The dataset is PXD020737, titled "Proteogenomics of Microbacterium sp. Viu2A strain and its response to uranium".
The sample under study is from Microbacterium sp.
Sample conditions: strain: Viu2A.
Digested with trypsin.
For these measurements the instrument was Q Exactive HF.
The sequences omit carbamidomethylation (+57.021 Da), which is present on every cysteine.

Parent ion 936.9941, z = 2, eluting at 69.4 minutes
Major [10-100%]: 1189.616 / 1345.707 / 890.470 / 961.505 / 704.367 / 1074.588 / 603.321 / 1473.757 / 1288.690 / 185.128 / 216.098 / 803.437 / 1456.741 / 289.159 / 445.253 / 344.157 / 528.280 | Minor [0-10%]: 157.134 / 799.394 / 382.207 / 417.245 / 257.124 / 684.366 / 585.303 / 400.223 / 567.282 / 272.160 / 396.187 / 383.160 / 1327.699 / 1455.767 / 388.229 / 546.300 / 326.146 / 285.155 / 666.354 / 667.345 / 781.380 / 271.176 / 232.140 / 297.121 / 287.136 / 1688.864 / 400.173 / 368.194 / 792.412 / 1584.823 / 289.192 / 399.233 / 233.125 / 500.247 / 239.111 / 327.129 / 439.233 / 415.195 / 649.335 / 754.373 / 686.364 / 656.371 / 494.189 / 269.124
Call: LASQQGVDLASVTGTGVGGR (confident, 99%)
Modified residues: none; Molecular formula: C77H133N25O29; Explained intensity: 94%; Bonds covered: 17 of 19; Order not shown by the fragments: L1-A2, G19-R20
Fragment annotation: 157.134 = a2+; 185.128 = b2+; 216.098 = internal SQ; 232.140 = y2+; 257.124 = internal QQ; 269.124 = internal ASQ-H2O; 272.160 = b3+; 285.155 = internal QGV; 287.136 = internal ASQ; 289.159 = y3+; 326.146 = internal SQQ-H2O; 344.157 = internal SQQ; 382.207 = b4-H2O+; 388.229 = y4+; 400.223 = b4+; 415.195 = internal ASQQ; 445.253 = y5+; 528.280 = b5+; 546.300 = y6+; 567.282 = b6-H2O+; 585.303 = b6+; 603.321 = y7+; 656.371 = a7+; 666.354 = b7-H2O+; 667.345 = b7-NH3+; 684.366 = b7+; 686.364 = y8-H2O+; 704.367 = y8+; 781.380 = b8-H2O+; 792.412 = y17-H2O++; 799.394 = b8+; 803.437 = y9+; 890.470 = y10+; 961.505 = y11+; 1074.588 = y12+; 1189.616 = y13+; 1288.690 = y14+; 1345.707 = y15+; 1455.767 = y16-H2O+; 1456.741 = y16-NH3+; 1473.757 = y16+; 1584.823 = b17+; 1688.864 = y18+